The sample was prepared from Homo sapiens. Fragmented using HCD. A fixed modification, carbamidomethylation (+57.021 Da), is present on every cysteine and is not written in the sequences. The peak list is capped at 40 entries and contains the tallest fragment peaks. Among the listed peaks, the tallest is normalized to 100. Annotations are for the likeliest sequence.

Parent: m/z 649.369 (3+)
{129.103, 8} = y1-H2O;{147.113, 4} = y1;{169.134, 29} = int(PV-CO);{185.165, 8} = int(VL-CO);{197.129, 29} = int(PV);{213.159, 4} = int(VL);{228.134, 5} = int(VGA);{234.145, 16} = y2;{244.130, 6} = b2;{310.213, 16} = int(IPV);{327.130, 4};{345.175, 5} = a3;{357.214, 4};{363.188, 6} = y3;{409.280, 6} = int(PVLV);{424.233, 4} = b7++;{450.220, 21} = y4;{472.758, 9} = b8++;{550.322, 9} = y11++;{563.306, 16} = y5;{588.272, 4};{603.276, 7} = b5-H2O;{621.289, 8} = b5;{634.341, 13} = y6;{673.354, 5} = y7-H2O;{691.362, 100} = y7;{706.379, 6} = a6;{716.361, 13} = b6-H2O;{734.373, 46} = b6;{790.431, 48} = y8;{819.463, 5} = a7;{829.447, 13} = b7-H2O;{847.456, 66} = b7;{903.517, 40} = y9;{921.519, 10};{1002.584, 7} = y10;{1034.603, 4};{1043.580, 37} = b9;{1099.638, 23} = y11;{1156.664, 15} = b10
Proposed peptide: KDEFTIIPVLVGALSESK
Estimated confidence: near certain
Modifications: none; Monoisotopic mass: 1945.0772 Da; Cleavages seen: 14 of 17; Organism: Homo sapiens; Precursor neutral mass: 1945.085 Da; Residues the ladder does not order: K1-D2, E3-T5